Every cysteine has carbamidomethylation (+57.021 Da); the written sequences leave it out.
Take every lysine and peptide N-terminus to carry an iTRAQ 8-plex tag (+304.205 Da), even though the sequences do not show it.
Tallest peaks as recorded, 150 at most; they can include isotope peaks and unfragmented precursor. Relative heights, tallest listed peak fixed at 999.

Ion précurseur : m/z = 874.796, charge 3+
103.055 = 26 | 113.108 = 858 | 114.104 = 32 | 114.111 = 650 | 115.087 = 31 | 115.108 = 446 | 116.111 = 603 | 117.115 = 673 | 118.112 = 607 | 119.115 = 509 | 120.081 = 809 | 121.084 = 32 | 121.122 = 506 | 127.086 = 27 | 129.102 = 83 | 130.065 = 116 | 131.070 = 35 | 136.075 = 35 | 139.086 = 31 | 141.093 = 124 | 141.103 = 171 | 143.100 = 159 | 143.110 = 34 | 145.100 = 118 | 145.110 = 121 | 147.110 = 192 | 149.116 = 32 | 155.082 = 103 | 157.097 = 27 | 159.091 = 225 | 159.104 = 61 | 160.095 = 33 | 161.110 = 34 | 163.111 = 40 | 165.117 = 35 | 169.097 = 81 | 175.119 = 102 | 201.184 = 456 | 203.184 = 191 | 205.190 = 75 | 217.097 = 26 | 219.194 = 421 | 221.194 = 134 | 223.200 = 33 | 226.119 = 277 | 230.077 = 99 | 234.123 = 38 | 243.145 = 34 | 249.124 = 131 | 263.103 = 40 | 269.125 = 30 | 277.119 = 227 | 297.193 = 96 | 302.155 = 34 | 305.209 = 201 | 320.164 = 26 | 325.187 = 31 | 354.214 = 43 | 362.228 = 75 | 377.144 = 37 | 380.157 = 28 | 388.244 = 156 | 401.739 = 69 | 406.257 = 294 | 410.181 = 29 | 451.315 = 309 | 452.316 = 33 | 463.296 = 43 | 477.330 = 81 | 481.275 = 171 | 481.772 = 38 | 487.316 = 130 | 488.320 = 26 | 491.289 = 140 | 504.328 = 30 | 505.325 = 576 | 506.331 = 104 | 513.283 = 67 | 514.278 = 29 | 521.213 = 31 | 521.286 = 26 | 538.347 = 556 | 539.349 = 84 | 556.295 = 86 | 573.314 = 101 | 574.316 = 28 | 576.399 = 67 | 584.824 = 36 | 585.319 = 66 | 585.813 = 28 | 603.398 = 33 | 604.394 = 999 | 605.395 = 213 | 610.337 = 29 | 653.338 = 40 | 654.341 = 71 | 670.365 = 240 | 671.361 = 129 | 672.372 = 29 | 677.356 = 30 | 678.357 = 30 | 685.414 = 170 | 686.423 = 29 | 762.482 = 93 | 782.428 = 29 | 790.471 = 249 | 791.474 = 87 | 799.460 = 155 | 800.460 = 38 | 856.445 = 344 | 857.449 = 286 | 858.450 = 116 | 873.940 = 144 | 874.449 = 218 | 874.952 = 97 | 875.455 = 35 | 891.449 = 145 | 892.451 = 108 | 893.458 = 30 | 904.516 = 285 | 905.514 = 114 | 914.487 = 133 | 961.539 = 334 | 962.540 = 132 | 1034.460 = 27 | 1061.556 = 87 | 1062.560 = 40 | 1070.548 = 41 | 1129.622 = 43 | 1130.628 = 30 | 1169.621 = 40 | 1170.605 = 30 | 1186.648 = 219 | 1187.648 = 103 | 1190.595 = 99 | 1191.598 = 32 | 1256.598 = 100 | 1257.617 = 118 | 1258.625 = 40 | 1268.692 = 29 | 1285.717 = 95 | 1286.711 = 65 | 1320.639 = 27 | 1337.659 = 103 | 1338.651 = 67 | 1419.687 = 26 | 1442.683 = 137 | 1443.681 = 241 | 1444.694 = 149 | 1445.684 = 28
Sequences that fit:
#1 TVVWNGPAGVFEFDNFSK (99%)
Mods: only the fixed ones; Share of listed intensity explained: 62%; Bond coverage: 16 of 17; Protein match: Phosphoglycerate kinase (PCOR1329_LOCUS20722, A0ABN9RH77)
Peak annotations:
  451.32 y1+ +K
  538.35 y2+ +S
  685.41 y3+ +F
  799.46 y4+ +N
  914.49 y5+ +D
  1061.56 y6+ +F
  1190.60 y7+ +E
  1337.66 y8+ +F
  406.26 b1+ +T
  505.33 b2+ +V
  604.39 b3+ +V
  790.47 b4+ +W
  904.52 b5+ +N
  961.54 b6+ +G
  1129.62 b8+ +PA
  1186.65 b9+ +G
  1285.72 b10+ +V
  782.43 y4-NH3+
  1320.64 y8-NH3+
  1419.69 y9-NH3+
  487.32 b2-H2O+
  1169.62 b9-NH3+
  1268.69 b10-NH3+
  477.33 a2+
  576.40 a3+
  762.48 a4+
  127.09 int(GP-CO)
  129.10 int(GV-CO)
  141.10 int(PA-CO)
  155.08 int(GP)
  157.10 int(GV)
  169.10 int(PA)
  226.12 int(GPA)
  230.08 int(DN)
  249.12 int(FE-CO)
  263.10 int(FD)
  269.13 int(NGP)
  277.12 int(FE)
  325.19 int(PAGV)
  377.14 int(FDN)
  159.09 immonium W
  305.21 whole tag
  113.11 reporter ion
  114.10 reporter ion
  114.11 reporter ion
  115.11 reporter ion
  116.11 reporter ion
  117.12 reporter ion
  118.11 reporter ion
  119.12 reporter ion
  121.12 reporter ion
  160.10 immonium W isotope
  452.32 y1+ isotope
  488.32 b2-H2O+ isotope
  506.33 b2+ isotope
  539.35 y2+ isotope
  605.40 b3+ isotope
  686.42 y3+ isotope
  791.47 b4+ isotope
  800.46 y4+ isotope
  905.51 b5+ isotope
  962.54 b6+ isotope
  1062.56 y6+ isotope
  1130.63 b8+ isotope
  1187.65 b9+ isotope
  1191.60 y7+ isotope
  1286.71 b10+ isotope
  1338.65 y8+ isotope

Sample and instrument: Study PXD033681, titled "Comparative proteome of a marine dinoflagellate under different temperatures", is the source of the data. Biological source: Prorocentrum donghaiense. The protease used was trypsin. Instrument: Q Exactive (fragmentation by HCD).